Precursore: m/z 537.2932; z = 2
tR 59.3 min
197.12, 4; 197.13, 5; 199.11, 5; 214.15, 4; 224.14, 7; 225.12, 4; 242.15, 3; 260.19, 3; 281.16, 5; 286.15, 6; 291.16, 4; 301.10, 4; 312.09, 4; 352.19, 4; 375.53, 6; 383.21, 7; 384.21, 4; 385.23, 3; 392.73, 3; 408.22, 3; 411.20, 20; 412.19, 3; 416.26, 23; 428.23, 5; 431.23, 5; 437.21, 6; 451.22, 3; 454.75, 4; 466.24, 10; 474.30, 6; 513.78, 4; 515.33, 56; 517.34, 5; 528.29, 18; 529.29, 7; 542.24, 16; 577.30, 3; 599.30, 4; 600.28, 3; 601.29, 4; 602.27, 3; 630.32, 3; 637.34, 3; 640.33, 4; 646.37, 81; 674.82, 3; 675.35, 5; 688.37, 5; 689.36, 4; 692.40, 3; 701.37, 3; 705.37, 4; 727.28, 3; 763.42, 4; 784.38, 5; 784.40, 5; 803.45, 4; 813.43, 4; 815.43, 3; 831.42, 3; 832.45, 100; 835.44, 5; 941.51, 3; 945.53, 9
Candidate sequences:
- QLWMVLQR (0.99)
PTMs: none
Chemical formula: C49H80N14O11S
Theoretical neutral mass: 1072.5852 Da
Precursor error: -12.4 ppm
Share of listed intensity explained: 64%
Cleavages seen: 5 of 7
Measured neutral mass: 1072.572 Da
Order not fixed by the main ion series: L6-R8
Assigned peaks: 416.26 is y3+ +LQR, 515.33 is y4+ +V, 646.37 is y5+ +M, 832.45 is y6+ +W, 945.53 is y7+ +L, 242.15 is b2+ +QL, 428.23 is b3+ +W, 286.15 is y2-NH3+, 815.43 is y6-NH3+, 408.22 is y6-NH3++, 224.14 is b2-H2O+, 225.12 is b2-NH3+, 411.20 is b3-NH3+, 542.24 is b4-NH3+, 640.33 is b5-H2O+, 214.15 is a2+, 528.29 is precursor-H2O++

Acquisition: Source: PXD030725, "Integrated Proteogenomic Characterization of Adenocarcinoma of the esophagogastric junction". Species of origin: Homo sapiens. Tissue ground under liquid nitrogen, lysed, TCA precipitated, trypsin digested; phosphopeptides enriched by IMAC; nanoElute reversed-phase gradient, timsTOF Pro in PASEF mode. Conditions of this sample: material: esophagogastric junction tissue. enzyme=trypsin.